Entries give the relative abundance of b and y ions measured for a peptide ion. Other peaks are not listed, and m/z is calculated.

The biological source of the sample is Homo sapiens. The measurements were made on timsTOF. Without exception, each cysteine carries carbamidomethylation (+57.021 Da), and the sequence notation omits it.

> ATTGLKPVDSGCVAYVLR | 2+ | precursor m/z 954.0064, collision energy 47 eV
331.16 417 [b4+], 444.25 999 [b5+], 572.34 621 [b6+], 768.46 157 [b8+]
883.49 173 [b9+], 1024.52 385 [y9+], 1027.54 275 [b11+], 1139.55 503 [y10+]
1238.62 362 [y11+], 1335.67 574 [y12+]

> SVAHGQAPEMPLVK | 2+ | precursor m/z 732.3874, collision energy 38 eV
246.18 580 [y2+], 395.20 849 [b4+], 452.23 419 [b5+], 456.32 999 [y4+]
580.28 559 [b6+], 587.36 817 [y5+], 651.32 655 [b7+], 813.45 902 [y7+]
877.42 580 [b9+], 884.49 601 [y8+], 1008.46 677 [b10+], 1069.57 612 [y10+]
1105.51 795 [b11+], 1206.63 473 [y11+], 1218.59 516 [b12+], 1317.66 451 [b13+]

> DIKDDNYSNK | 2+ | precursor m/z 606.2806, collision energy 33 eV
348.19 977 [y3+], 625.29 662 [y5+], 701.31 348 [b6+], 855.35 471 [y7+]
983.44 999 [y8+]

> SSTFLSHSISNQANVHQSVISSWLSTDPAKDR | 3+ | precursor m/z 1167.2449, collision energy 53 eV
536.27 393 [b5+], 586.33 935 [y5+], 594.80 213 [y10++], 681.84 563 [y12++]
737.85 595 [b14++], 847.39 659 [b8+], 895.46 521 [y16++], 960.48 553 [b9+]
963.46 733 [b18++], 963.99 999 [y17++], 1156.57 584 [b22++], 1170.09 96 [y21++]
1475.75 213 [y13+]

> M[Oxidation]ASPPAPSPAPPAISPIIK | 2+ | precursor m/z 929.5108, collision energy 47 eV
219.08 670 [b2+], 306.11 999 [b3+], 571.25 881 [b6+], 668.31 540 [b7+]
670.45 681 [y6+], 741.49 364 [y7+], 755.34 764 [b8+], 838.54 329 [y8+]
923.43 494 [b10+], 935.59 905 [y9+], 1103.68 376 [y11+], 1287.77 247 [y13+]
1301.66 153 [b14+]

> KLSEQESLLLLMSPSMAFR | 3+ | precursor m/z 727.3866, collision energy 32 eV
358.18 359 [b6++], 393.22 541 [y3+], 401.70 640 [b7++], 514.78 999 [b9++]
524.26 244 [y4+], 571.33 892 [b10++], 611.30 183 [y5+], 708.35 709 [y6+]
733.40 389 [y13++], 736.91 686 [b13++], 795.38 450 [y7+], 802.39 168 [b7+]
894.47 107 [b16++], 915.48 900 [b8+], 926.42 381 [y8+], 926.47 92 [y16++]
1028.56 427 [b9+], 1039.51 930 [y9+], 1141.65 480 [b10+], 1152.59 153 [y10+]
1254.73 214 [b11+]

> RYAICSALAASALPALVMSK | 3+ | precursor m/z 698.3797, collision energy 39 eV
365.19 653 [y3+], 373.22 761 [y7++], 391.21 453 [b3+], 411.70 891 [b7++]
464.25 392 [y4+], 468.24 753 [b8++], 503.76 753 [b9++], 504.29 369 [b4+]
577.34 430 [y5+], 648.37 438 [y6+], 664.32 561 [b5+], 745.43 538 [y7+]
751.36 361 [b6+], 758.90 999 [b15++], 795.42 407 [y16++], 822.39 500 [b7+]
858.51 353 [y8+], 929.55 292 [y9+], 935.48 699 [b8+], 1006.51 423 [b9+]
1016.58 884 [y10+], 1077.55 423 [b10+], 1087.62 546 [y11+]